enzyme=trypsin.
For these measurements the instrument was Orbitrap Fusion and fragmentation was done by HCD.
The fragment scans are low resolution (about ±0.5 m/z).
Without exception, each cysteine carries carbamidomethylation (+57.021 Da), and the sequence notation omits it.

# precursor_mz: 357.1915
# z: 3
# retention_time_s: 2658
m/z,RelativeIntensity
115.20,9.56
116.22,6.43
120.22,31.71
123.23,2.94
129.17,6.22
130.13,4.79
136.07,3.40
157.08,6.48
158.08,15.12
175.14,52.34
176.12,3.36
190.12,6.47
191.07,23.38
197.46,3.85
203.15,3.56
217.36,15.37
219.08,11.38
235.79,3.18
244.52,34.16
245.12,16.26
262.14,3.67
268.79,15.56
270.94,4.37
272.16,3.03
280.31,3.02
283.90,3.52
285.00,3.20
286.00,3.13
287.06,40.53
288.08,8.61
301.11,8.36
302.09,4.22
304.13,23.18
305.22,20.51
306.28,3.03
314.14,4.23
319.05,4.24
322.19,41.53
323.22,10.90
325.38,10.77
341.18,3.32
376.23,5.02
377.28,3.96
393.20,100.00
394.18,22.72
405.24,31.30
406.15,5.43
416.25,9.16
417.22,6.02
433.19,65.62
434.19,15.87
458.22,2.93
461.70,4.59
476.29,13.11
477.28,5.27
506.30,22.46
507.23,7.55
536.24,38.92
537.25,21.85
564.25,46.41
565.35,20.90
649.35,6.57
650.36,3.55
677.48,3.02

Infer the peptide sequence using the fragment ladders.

At charge 3+, a precursor m/z of 357.1915 gives a neutral mass of 1068.553 Da.

y ladder (C-terminus first), start = water + proton (19.018):
y1 175.14: +156.12 = R
y2 322.19: +147.05 = F
y3 393.20: +71.01 = A
y4 506.30: +113.10 = L/I
Final y -> MH+: 563.26 = a gap, not read here

b ions in order from the N-terminus, measured from a proton (1.007):
b2 304.13: +303.12 = perhaps F + R, or M(+15.99) + R (order unknown)
b3 433.19: +129.06 = E
b4 564.25: +131.06 = M
b5 677.48: +113.23 = L/I
Subtracting water and the last b ion from MH+: 374.07 = a gap, not read here

Sequence with mass gaps: <gap 303.12>EMLAFR. Leu and Ile weigh the same, so both are written L.

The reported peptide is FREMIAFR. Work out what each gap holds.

303.12 = FR (calculated 303.170)
Whole peptide: calculated 1068.554 Da, measured 1068.553.

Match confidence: 99%
Peak assignments:
immonium F 120.22
y1-H2O 157.08
y1-NH3 158.08
y1 175.14
b3²⁺ 217.36
b2 304.13
y2 322.19
y3-NH3 376.23
y3 393.20
y3+i 394.18
a3 405.24
b3-NH3 416.25
b3 433.19
b3+i 434.19
y7²⁺ 461.70
y4 506.30
y4+i 507.23
b4 564.25
b4+i 565.35
b5 677.48